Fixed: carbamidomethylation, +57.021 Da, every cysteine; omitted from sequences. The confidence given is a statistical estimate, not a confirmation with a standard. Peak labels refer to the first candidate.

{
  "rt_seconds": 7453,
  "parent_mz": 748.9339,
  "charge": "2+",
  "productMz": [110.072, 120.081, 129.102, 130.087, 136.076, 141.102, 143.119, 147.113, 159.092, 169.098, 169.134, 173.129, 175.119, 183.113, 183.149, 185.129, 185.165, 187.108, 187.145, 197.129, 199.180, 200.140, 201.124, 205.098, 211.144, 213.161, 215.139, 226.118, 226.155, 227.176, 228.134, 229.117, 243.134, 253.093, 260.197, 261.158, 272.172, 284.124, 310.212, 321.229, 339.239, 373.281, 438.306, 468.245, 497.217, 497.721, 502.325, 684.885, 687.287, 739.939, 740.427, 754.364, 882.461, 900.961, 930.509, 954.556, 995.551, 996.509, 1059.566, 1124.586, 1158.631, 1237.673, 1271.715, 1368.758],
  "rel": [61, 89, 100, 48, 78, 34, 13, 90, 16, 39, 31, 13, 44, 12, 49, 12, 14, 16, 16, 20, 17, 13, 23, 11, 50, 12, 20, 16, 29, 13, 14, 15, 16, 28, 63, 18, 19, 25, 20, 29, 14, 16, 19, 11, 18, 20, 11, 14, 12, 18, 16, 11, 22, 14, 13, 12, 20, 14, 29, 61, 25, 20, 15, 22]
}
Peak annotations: y1 +K at 147.11; y2 +L at 260.20; y3 +I at 373.28; y4 +E at 502.33; y8 at 930.51; y9 +E at 1059.57; y10 +V at 1158.63; y11 +L at 1271.72; y12 +P at 1368.76; y12^2+ at 684.89; b2 +KP at 226.16; b3 +L at 339.24; b4 +V at 438.31; b8 at 882.46; b9 +L at 995.55; b10 +E at 1124.59; b11 +I at 1237.67; y1-18 at 129.10; y1-17 at 130.09; b3-18 at 321.23; p-18^2+ at 739.94; p-17^2+ at 740.43; internal PLV at 310.21
Candidate: KPLVEEDALEILK
Confidence: 0.99
PTMs: none
Elemental formula: C68H117N15O22
Calculated monoisotopic mass: 1495.8498 Da
Precursor mass error: +2.3 ppm
Matched intensity: 42%
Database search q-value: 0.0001
Protein: Condensin complex subunit capg-1 (capg-1, G5EFJ4)
Position in protein: 1102-1114
Neutral mass: 1495.853 Da

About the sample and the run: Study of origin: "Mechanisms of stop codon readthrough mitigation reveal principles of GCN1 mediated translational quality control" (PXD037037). Species in the dataset: Caenorhabditis elegans and Homo sapiens. Proteins were cut into peptides with trypsin. Instrument: Q Exactive HF; fragmentation: HCD.